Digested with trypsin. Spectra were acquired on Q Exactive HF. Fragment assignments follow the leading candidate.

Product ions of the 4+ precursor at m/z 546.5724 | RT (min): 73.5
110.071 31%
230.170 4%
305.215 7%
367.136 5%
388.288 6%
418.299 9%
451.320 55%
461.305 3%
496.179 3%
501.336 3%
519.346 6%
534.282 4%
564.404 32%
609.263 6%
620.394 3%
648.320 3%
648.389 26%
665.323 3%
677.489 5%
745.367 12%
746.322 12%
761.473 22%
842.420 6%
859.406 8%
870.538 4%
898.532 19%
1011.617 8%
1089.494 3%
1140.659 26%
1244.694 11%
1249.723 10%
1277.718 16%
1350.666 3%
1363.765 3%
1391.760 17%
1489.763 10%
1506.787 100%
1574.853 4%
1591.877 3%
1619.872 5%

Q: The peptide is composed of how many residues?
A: 13 residues.

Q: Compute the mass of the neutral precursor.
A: By the relation M = (m/z − 1.00728) × 4, M is 2182.260 Da.

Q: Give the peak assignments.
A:
| m/z | ion |
|---|---|
| 451.320 | y1 |
| 564.404 | y2 |
| 677.489 | y3 |
| 418.299 | b1 |
| 519.346 | b2 |
| 648.389 | b3 |
| 761.473 | b4 |
| 898.532 | b5 |
| 1011.617 | b6 |
| 1140.659 | b7 |
| 1277.718 | b8 |
| 1391.760 | b9 |
| 1506.787 | b10 |
| 1619.872 | b11 |
| 501.336 | b2-H2O |
| 1489.763 | b10-NH3 |
| 620.394 | a3 |
| 870.538 | a5 |
| 1249.723 | a8 |
| 1363.765 | a9 |
| 1591.877 | a11 |
| 367.136 | internal HND |
| 496.179 | internal EHND |
| 110.071 | immonium H |
| 305.215 | whole tag |

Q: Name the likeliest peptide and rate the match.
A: [TMTpro]-LTELHLEHNDLIK[TMTpro]
Estimated confidence: 99%
Competing matches: none close

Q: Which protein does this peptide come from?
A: Leucine-rich repeat transmembrane neuronal protein 1 (Lrrtm1, D4A6D8), residues 211 to 223.

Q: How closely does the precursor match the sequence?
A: Compared with the calculated m/z (546.5725), the error amounts to -0.1 ppm.

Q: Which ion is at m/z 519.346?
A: mz=519.346; ion=b2; description=the first 2 residues (LT), charge 1+

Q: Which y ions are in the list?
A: y1, y2 and y3.